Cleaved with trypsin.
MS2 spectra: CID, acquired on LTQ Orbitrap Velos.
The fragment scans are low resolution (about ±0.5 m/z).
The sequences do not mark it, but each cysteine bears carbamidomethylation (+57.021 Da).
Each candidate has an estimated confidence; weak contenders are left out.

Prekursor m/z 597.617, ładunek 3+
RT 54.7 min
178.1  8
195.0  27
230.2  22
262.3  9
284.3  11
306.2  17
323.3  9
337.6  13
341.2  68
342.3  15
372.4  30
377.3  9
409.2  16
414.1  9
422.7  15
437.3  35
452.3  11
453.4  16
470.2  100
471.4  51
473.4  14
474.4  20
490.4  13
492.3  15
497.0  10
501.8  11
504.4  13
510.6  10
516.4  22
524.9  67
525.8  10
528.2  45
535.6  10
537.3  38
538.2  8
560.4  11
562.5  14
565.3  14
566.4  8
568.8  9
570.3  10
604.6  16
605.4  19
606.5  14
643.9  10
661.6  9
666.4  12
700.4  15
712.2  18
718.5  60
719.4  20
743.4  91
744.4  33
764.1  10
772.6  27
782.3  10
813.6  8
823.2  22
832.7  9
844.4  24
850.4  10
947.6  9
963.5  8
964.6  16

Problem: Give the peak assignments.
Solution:
470.2  y4
743.4  y6
341.2  y3
524.9  b9^2
718.5  b6
528.2  y9-H2O^2
537.3  y9^2
744.4  y6 isotope
372.4  y6^2
844.4  y7
230.2  b2
823.2  b14^2
719.4  b6 isotope
474.4  b8^2 or b4-H2O
605.4  b5
422.7  y7^2
492.3  b4
700.4  b6-H2O
452.3  y4-H2O
284.3  y2
377.3  b3
947.6  b8
661.6  b11^2

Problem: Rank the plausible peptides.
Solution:
#1 TKFDLLNDTCLEGHQ (0.99)

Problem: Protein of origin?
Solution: Cystatin 9 like (LOC100516302, A0A4X1V144), residues 135 to 149; it is shared, with other genes numbering 1.

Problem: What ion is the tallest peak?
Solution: m/z 470.2 represents y4, namely the last 4 residues (EGHQ), charge 1+.

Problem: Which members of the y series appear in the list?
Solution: y2, y3, y4, y6, y7 and y9.